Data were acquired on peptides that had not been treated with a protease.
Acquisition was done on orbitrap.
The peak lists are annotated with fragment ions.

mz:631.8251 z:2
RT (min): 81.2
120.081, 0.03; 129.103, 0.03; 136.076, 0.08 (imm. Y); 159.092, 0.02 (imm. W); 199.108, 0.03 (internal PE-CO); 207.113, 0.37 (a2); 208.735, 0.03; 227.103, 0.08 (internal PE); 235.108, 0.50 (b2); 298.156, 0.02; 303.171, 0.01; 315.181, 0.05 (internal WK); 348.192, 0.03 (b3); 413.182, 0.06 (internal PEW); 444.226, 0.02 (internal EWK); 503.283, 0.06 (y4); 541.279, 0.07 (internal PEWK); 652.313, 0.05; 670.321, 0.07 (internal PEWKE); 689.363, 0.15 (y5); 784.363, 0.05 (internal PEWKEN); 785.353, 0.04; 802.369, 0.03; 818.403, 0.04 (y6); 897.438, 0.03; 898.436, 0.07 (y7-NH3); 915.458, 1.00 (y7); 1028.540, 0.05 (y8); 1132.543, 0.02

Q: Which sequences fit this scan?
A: AYLPEWKENI
Confidence: firm, 99%

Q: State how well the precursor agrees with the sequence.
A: Expected m/z 631.8244; deviation +1.1 ppm.

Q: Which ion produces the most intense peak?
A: m/z 915.458 represents y7, namely the last 7 residues (PEWKENI), charge 1+.

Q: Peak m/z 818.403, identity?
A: The signal at m/z 818.403 corresponds to y6, namely the last 6 residues (EWKENI), charge 1+.

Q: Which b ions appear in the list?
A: b2 and b3.